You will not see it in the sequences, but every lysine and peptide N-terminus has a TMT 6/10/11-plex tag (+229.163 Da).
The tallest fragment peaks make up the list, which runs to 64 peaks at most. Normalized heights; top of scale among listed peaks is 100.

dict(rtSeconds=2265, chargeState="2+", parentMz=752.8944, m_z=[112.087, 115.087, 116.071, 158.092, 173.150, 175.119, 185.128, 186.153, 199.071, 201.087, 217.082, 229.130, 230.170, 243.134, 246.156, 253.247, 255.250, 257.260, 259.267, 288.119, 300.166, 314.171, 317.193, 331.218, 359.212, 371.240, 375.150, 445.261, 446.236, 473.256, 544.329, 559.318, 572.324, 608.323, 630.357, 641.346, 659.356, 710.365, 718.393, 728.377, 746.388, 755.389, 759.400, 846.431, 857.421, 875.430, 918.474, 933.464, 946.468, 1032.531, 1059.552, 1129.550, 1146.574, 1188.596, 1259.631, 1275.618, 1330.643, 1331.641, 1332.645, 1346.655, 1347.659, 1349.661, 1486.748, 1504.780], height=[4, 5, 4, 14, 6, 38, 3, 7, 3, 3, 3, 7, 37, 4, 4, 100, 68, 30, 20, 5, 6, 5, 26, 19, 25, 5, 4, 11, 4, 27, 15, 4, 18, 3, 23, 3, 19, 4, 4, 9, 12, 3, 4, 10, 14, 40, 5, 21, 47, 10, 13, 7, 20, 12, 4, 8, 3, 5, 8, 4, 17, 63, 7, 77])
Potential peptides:
* ENVSSEALEAAR - confident
Mods: only the fixed ones; Elemental formula: C59[13C]4H106N17[15N]O24; Theoretical neutral mass: 1503.7732 Da; Intensity explained: 63%; Order not shown by the fragments: none
Explained peaks: 112.087 -> Imm-R-NH3; 158.092 -> y1-NH3+; 175.119 -> y1+; 185.128 -> internal AL; 199.071 -> internal SE-H2O; 201.087 -> internal EA; 217.082 -> internal SE; 229.130 -> y2-NH3+; 230.170 -> tag ion; 243.134 -> internal LE; 246.156 -> y2+; 288.119 -> internal SEA; 300.166 -> y3-NH3+; 314.171 -> internal EAL; 317.193 -> y3+; 331.218 -> a1+; 359.212 -> b1+; 375.150 -> internal SSEA; 445.261 -> a2+; 446.236 -> y4+; 473.256 -> b2+; 544.329 -> a3+; 559.318 -> y5+; 572.324 -> b3+; 630.357 -> y6+; 641.346 -> b4-H2O+; 659.356 -> b4+; 718.393 -> a5+; 728.377 -> b5-H2O+; 746.388 -> b5+; 759.400 -> y7+; 846.431 -> y8+; 857.421 -> b6-H2O+; 875.430 -> b6+; 918.474 -> a7+; 933.464 -> y9+; 946.468 -> b7+; 1032.531 -> y10+; 1059.552 -> b8+; 1129.550 -> y11-NH3+; 1146.574 -> y11+; 1188.596 -> b9+; 1259.631 -> b10+; 1504.780 -> p+

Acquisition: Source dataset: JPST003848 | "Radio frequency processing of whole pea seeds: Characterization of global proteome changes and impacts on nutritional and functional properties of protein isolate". The sample under study is from Lathyrus oleraceus subsp. oleraceus. Sample details: material: seed protein isolate. Enzyme: trypsin. The experiment used Q Exactive as its mass spectrometer.